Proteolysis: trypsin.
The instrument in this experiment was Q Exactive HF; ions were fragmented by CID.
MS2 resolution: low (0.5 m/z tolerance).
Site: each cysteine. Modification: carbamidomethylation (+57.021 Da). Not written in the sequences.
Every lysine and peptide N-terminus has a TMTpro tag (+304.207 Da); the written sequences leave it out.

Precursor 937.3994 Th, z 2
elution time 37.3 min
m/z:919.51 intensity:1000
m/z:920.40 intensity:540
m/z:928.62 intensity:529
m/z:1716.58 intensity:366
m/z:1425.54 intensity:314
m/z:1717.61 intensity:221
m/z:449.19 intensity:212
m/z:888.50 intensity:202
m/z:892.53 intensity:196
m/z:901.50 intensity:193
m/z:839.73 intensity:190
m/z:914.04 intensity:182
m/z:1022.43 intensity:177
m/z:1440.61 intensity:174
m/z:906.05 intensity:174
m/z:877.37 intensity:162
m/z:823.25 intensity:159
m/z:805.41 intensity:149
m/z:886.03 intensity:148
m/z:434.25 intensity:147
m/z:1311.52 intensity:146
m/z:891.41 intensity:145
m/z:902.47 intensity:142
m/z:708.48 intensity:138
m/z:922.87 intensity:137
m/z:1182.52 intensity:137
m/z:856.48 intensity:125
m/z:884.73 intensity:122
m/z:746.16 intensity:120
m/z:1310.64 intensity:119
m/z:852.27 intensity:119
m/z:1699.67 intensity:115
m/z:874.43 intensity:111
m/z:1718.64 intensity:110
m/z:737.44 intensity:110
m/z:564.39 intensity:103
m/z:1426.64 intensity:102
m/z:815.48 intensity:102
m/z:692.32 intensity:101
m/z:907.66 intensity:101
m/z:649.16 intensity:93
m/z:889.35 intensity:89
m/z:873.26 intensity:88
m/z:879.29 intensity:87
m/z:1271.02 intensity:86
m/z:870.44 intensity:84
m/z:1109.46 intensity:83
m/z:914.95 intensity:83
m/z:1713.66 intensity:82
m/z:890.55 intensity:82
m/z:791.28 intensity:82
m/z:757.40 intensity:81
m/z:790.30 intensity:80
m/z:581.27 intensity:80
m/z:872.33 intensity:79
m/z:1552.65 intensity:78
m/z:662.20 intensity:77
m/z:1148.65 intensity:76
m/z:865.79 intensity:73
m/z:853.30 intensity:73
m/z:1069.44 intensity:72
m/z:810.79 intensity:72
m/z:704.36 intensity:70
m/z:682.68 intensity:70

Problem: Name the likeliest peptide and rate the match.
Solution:
1) EGNCSGCIQDCNR: 0.99

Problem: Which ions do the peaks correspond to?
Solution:
b1: 434.25
y3: 449.19
y5: 692.32
a4: 737.44
y6: 805.41
b5: 852.27
b5 M+1: 853.30
b6-H2O: 891.41
parent-H2O++: 928.62
y8: 1022.43
b7: 1069.44
y9: 1109.46
b8: 1182.52
b9: 1310.64
b10: 1425.54
b10 M+1: 1426.64
y12: 1440.61
b12: 1699.67

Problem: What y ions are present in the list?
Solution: y3, y5, y6, y8, y9 and y12.

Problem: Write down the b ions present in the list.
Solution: b1, b5, b7, b8, b9, b10 and b12.

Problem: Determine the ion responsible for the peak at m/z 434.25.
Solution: m/z 434.25 is labelled b1, which refers to the first residue (E), charge 1+.

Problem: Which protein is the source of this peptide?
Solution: Sperm-associated antigen 1 (SPAG1, Q07617), residues 500 to 512.